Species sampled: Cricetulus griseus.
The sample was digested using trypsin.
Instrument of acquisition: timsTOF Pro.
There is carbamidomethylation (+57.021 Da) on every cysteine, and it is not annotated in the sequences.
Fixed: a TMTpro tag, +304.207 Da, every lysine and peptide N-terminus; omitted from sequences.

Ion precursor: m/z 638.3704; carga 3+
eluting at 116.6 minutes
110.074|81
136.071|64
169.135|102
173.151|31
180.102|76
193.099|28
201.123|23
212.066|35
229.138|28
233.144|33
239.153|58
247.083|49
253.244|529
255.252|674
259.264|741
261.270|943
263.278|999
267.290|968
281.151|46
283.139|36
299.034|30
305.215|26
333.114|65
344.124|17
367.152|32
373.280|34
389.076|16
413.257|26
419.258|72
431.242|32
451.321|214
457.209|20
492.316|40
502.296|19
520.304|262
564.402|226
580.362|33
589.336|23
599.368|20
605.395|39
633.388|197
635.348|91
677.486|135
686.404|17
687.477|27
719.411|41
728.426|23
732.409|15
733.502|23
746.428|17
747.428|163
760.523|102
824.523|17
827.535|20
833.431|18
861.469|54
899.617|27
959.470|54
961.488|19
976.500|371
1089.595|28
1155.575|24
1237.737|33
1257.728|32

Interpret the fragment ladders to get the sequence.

Precursor neutral mass is 1912.089 Da (m/z 638.3704, charge state 3+).

y ions in order from the C-terminus, measured from water plus a proton (19.018):
y1 451.321: +432.303 = K(+304.21)
y2 564.402: +113.081 = L/I
y3 677.486: +113.084 = L/I
y4 824.523: +147.037 = M(+15.99)
Going from the last y ion to the whole peptide (MH+): 1088.57 = a gap that this step does not resolve

Here is the b series, read from the N-terminus and starting from a proton (1.007):
b1 419.258: +418.251 = N with the terminal +304.21
b2 520.304: +101.046 = T
b3 633.388: +113.084 = L/I
b4 747.428: +114.040 = N
b5 861.469: +114.041 = N
b6 976.500: +115.031 = D
b7 1089.595: +113.095 = L/I

We match the spectrum to NTLNNDIM[+15.9949]LIK, calculated mass 1912.095 Da. The steps do not tell L from I, so the letters chosen there are not shown by the ladders.

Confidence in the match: confident, 99%
Ion assignments:
- 305.215: intact tag
- 419.258: b1
- 451.321: y1
- 502.296: b2-H2O
- 520.304: b2
- 564.402: y2
- 605.395: a3
- 633.388: b3
- 677.486: y3
- 747.428: b4
- 760.523: y4-CH4SO
- 824.523: y4
- 861.469: b5
- 959.470: b6-NH3
- 976.500: b6
- 1089.595: b7